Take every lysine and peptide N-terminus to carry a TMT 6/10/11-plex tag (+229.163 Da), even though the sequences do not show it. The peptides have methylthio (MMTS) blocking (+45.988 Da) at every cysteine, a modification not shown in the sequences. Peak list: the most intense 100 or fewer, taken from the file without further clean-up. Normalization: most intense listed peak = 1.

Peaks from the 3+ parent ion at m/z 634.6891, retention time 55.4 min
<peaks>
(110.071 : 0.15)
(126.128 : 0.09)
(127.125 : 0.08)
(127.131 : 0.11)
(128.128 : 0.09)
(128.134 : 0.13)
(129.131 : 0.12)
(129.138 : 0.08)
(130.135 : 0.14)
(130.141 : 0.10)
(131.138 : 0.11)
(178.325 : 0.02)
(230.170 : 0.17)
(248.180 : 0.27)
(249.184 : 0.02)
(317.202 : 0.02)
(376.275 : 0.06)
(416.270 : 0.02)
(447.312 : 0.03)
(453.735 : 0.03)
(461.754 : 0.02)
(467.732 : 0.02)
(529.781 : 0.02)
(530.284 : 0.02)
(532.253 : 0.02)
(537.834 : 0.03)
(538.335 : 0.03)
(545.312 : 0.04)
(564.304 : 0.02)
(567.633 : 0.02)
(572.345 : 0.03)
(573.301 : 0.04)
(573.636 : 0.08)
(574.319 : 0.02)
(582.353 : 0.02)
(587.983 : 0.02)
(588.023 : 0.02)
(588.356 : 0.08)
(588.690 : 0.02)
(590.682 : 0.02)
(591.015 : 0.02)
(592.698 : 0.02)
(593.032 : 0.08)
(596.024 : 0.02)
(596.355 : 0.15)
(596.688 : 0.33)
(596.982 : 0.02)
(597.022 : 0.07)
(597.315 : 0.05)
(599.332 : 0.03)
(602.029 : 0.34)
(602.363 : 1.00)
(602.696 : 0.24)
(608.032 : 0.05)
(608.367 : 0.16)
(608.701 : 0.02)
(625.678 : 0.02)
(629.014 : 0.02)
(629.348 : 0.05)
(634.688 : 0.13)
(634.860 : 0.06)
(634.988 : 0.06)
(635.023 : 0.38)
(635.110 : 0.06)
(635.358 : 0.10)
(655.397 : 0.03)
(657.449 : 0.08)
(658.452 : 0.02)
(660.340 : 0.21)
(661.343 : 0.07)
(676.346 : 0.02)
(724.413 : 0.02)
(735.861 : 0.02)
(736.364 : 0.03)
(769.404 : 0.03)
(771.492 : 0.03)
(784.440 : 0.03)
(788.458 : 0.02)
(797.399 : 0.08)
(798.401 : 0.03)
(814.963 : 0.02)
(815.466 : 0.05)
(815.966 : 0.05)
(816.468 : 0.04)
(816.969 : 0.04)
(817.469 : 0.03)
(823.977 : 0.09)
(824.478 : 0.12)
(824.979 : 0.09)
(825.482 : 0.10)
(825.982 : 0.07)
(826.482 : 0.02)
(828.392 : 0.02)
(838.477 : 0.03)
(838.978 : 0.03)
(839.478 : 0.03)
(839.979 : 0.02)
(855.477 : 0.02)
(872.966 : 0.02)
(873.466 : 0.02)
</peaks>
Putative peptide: FAGRS(+79.97)FRNPLAK (high)
PTMs: phosphorylation on S5
Elemental formula: C78[13C]8H139N22[15N]2O22P
Calculated monoisotopic mass: 1901.0442 Da
Intensity explained: 28%
Backbone bonds with an ion: 5 of 11
Protein match: Alpha-enolase (Eno1, P17182)
Organism: Mus musculus
Fragment assignments: y1+ = 376.275, y2+ = 447.312, y4+ = 657.449, y5+ = 771.492, y7++ = 537.834, b5+ = 828.392, y8-H3PO4++ = 572.345, b8-H3PO4++ = 574.319, parent-H3PO4+++ = 602.029, parent-NH3+++ = 629.014, parent+++ = 634.688, intact tag = 230.170, reporter ion = 126.128, reporter ion = 127.125, reporter ion = 127.131, reporter ion = 128.128, reporter ion = 128.134, reporter ion = 129.131, reporter ion = 129.138, reporter ion = 130.135, reporter ion = 130.141, reporter ion = 131.138, y7++ iso1 = 538.335, parent-NH3+++ iso1 = 629.348, y4+ iso1 = 658.452

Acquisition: The biological material was derived from Mus musculus. Experimental condition: strain: C57BL/6J; material: quadriceps muscle; extract: TiO2 phosphopeptide enrichment (acetyl-lysine flow-through); sex: female; mixed groups: young, aged, aged + Corylin, pooled reference. The sample was digested using trypsin. Instrument | Orbitrap Fusion Lumos.